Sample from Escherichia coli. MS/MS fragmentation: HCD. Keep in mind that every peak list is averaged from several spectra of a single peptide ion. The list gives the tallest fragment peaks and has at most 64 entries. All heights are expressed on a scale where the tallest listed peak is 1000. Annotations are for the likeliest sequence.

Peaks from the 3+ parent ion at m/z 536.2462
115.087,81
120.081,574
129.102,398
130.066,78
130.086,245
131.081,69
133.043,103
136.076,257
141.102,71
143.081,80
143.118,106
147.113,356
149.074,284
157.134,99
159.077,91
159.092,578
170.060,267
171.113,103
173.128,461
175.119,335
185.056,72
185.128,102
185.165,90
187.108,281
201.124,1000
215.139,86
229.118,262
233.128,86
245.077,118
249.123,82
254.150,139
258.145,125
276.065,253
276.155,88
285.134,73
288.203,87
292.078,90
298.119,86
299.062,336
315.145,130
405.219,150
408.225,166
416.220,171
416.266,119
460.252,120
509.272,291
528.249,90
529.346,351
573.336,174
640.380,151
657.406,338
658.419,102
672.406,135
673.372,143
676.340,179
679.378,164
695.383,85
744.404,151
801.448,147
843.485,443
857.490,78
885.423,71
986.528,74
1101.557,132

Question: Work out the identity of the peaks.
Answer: F immonium (120.081), y1-H2O+ (129.102), y2-NH3++ (130.066), y1-NH3+ (130.086), C(cam) immonium (133.043), y1+ (147.113), y2-H2O+ (258.145), y2+ (276.155), b2+ (292.078), y5+ (673.372), y6+ (744.404), y7+ (857.490), y8+ (986.528), y9+ (1101.557)

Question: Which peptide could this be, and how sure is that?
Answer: MC[+57.0215]DVDELAHFIEK
Posterior probability: 99%

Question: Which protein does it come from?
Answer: ATP-dependent 6-phosphofructokinase isozyme 1 (pfkA, P0A796), residues 225 to 237.